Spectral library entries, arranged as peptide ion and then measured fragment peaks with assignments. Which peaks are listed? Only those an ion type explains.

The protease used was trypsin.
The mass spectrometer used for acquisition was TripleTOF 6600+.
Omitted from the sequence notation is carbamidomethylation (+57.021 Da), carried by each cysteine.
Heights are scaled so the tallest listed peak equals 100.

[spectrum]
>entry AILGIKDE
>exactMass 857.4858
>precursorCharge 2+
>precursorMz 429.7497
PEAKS
* mass 674.379; RelativeIntensity 100; ann y6+
* mass 157.135; RelativeIntensity 47; ann a2+
* mass 561.294; RelativeIntensity 43; ann y5+
* mass 185.130; RelativeIntensity 36; ann b2+
* mass 858.500; RelativeIntensity 8; ann parent+
* mass 391.185; RelativeIntensity 8; ann y3+
* mass 298.215; RelativeIntensity 7; ann b3+
* mass 504.270; RelativeIntensity 6; ann y4+
* mass 787.463; RelativeIntensity 2; ann y7+
* mass 355.238; RelativeIntensity 2; ann b4+
* mass 656.365; RelativeIntensity 2; ann y6-H2O+
* mass 412.294; RelativeIntensity 2; ann internal-LGIK
* mass 414.239; RelativeIntensity 2; ann internal-GIKD
Chance of being right: 0.99

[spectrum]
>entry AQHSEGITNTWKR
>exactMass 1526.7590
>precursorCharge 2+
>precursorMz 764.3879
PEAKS
* mass 1527.764; RelativeIntensity 100; ann parent+
* mass 1191.618; RelativeIntensity 12; ann y10+
* mass 975.539; RelativeIntensity 7; ann y8+
* mass 337.168; RelativeIntensity 4; ann b3+
* mass 1328.675; RelativeIntensity 4; ann y11+
* mass 1104.566; RelativeIntensity 4; ann y9+
* mass 805.426; RelativeIntensity 4; ann y6+
* mass 553.240; RelativeIntensity 3; ann b5+
* mass 723.337; RelativeIntensity 3; ann b7+
* mass 918.515; RelativeIntensity 2; ann y7+
* mass 175.120; RelativeIntensity 2; ann y1+
* mass 655.836; RelativeIntensity 2; ann y11-H2O++
* mass 1353.648; RelativeIntensity 1; ann b12+
* mass 200.106; RelativeIntensity 1; ann b2+
* mass 424.188; RelativeIntensity 1; ann b4+
* mass 610.263; RelativeIntensity 1; ann b6+
Chance of being right: 0.99